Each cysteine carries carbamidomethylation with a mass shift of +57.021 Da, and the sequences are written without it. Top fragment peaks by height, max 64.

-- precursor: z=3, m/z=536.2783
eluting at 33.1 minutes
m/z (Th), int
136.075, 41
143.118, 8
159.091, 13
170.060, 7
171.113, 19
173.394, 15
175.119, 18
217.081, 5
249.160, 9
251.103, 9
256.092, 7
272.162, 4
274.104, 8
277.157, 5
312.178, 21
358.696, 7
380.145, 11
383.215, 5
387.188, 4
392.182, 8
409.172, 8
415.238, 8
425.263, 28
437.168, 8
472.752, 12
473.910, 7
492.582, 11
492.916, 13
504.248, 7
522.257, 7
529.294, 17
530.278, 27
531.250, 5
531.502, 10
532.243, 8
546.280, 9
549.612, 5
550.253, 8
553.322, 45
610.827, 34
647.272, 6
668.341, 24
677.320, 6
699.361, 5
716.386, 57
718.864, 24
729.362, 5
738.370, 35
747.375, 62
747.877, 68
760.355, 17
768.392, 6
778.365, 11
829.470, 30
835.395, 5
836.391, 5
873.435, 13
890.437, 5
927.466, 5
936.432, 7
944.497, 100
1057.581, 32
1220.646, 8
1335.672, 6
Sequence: LGTDYIDLYQLHR - 0.99
Chemical formula: C73H111N19O22
Theoretical neutral mass: 1605.8151 Da
Error: -1.3 ppm
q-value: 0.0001
Protein match: L-glyceraldehyde 3-phosphate reductase (gpr3, A0A0D8FSN1)
Organism: Ferrimicrobium acidiphilum
Order not fixed by the main ion series: none
Labelled peaks: 175.119: y1 | 312.178: y2 | 425.263: y3 | 553.322: y4 | 716.386: y5 | 358.696: y5^2+ | 829.470: y6 | 415.238: y6^2+ | 944.497: y7 | 472.752: y7^2+ | 1057.581: y8 | 529.294: y8^2+ | 1220.646: y9 | 610.827: y9^2+ | 1335.672: y10 | 668.341: y10^2+ | 718.864: y11^2+ | 747.375: y12^2+ | 171.113: b2 | 272.162: b3 | 387.188: b4 | 550.253: b5 | 778.365: b7 | 699.361: y5-17 | 927.466: y7-17 | 738.370: y12-18^2+ | 532.243: b5-18 | 760.355: b7-18 | 873.435: b8-18 | 143.118: a2 | 522.257: a5 | 530.278: precursor-18^3+ | 217.081: TD internal | 249.160: YI-28 internal | 256.092: GTD-18 internal | 274.104: GTD internal | 277.157: YI internal | 380.145: TDY internal | 392.182: DYI internal | 437.168: GTDY internal | 136.075: Imm-Y | 747.877: y12^2+ iso1

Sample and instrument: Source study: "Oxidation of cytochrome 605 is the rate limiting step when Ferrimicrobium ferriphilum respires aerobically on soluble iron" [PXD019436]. Sampled organism(s): Ferrimicrobium acidiphilum DSM 19497. Sample conditions: run type: fraction series; strain: DSM 19497; material: cells; fraction: basic reverse phase fraction 11. enzyme=trypsin. MS/MS on Orbitrap Fusion, fragmentation by HCD.